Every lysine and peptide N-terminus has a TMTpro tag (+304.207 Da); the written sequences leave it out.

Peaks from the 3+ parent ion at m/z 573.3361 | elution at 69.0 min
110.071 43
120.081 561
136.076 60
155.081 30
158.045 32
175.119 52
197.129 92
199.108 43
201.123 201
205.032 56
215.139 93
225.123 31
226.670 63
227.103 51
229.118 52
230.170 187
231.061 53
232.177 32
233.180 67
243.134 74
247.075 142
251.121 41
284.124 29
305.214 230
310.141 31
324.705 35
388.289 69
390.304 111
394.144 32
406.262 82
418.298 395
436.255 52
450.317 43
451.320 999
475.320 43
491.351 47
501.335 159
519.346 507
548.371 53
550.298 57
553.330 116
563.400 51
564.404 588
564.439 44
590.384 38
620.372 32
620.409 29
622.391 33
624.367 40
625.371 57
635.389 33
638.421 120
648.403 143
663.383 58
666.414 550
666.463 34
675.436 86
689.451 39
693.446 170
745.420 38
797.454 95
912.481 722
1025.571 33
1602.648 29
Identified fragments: y1 at 451.320 | y2 at 564.404 | y3 at 693.446 | b1 at 418.298 | b2 at 519.346 | b3 at 666.414 | b4 at 797.454 | b5 at 912.481 | b6 at 1025.571 | y3-H2O at 675.436 | b2-H2O at 501.335 | b3-H2O at 648.403 | a1 at 390.304 | a2 at 491.351 | a3 at 638.421 | int DL-CO at 201.123 | int LE-CO at 215.139 | int LE-H2O at 225.123 | int DL at 229.118 | int LE at 243.134 | int MD at 247.075 | int FMD at 394.144 | imm. F at 120.081 | tag ion at 305.214
Proposed peptides:
- LTFMDLELK | firm, 99%
Formula: C67[13C]14H134N12[15N]4O21S
Calculated mass: 1716.9981 Da
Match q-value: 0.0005
From protein: Structural maintenance of chromosomes flexible hinge domain-containing protein 1 (SMCHD1, A6NHR9)
Location: 526-534
Observed mass: 1716.986 Da

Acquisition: The specimen is from Homo sapiens. The sample: strain: LNCaP; material: nuclear lysate. The protease here was trypsin. Tandem mass spectra were obtained on Orbitrap Exploris 480 by means of HCD fragmentation.